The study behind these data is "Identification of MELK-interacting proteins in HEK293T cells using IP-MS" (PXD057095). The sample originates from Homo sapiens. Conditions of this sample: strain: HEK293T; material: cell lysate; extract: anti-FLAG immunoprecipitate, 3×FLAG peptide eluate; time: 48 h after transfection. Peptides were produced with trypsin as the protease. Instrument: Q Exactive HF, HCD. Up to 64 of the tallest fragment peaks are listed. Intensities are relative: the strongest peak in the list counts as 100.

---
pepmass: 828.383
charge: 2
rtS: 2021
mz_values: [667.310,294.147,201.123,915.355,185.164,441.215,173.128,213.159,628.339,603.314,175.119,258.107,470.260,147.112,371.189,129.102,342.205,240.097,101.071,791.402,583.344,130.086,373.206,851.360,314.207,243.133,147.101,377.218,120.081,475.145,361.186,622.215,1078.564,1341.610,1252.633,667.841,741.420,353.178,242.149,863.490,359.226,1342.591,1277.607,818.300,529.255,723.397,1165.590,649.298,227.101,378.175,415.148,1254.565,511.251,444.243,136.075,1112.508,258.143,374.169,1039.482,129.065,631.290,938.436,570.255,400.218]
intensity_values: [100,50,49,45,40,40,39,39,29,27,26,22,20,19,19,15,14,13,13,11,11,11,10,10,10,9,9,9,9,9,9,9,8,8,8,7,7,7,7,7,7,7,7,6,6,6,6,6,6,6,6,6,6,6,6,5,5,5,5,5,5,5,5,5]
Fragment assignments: {"101.071": "imm(Q)", "120.081": "imm(F)", "129.102": "y1-H2O", "130.086": "y1-NH3", "147.112": "y1", "185.164": "a2", "213.159": "b2", "227.101": "internal PE", "240.097": "internal EQ-H2O", "242.149": "internal QL", "243.133": "internal IE", "258.107": "internal EQ", "294.147": "y2", "314.207": "a3", "342.205": "b3", "353.178": "internal IEQ-H2O", "371.189": "internal IEQ", "374.169": "internal PEF", "377.218": "y3-CH4SO", "400.218": "internal QLGT", "441.215": "y3", "470.260": "b4", "475.145": "internal PC[+47.9847]PE", "570.255": "y4", "583.344": "b5", "603.314": "y5-CH4SO", "622.215": "internal PC[+47.9847]PEF", "649.298": "y5-H2O", "667.310": "y5", "723.397": "b7-H2O", "818.300": "y6", "851.360": "y7-CH4SO", "915.355": "y7"}
First choice: VIEQLGTPC[+47.9847]PEFM[+15.9949]K
Confidence in the match: 90%
PTMs: trioxidation on C9 and oxidation on M13
Chemical formula: C71H114N16O25S2
Calculated monoisotopic mass: 1654.7582 Da
Bond coverage: 11 of 13
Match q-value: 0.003
Stretches of unproven order: V1-I2, G6-T7